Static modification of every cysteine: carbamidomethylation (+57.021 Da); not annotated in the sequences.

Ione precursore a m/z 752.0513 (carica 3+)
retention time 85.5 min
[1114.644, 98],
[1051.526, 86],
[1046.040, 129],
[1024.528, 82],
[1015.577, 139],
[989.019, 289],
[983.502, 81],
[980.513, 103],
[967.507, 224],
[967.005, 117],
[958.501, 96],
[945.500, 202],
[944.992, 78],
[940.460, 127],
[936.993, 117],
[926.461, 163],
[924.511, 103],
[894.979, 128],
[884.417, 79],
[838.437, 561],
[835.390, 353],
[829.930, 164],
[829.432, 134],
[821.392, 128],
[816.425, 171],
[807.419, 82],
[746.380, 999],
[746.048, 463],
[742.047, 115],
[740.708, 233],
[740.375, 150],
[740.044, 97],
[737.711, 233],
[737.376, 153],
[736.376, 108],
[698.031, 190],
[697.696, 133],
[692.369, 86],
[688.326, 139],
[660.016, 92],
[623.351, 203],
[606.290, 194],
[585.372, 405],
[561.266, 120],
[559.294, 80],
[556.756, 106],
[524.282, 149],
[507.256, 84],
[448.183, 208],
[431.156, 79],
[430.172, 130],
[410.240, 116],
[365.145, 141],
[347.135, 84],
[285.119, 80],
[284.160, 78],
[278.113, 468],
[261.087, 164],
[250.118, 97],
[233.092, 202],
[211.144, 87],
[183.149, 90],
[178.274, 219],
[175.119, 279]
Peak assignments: none
Best hit: unassigned
Observed mass: 2253.132 Da

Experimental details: The biological source of the sample is Saccharomyces cerevisiae. Sample details: run type: fraction series; material: purified MCM2-7 double hexamer-Sld3/Sld7 protein complex; treatment: BS3 crosslinking; dose: 5 mM BS3; extract: tryptic peptides, size exclusion enriched crosslinked peptides; fraction: SEC fraction 9. Proteolysis: trypsin. The peptides were measured on Orbitrap Fusion Lumos.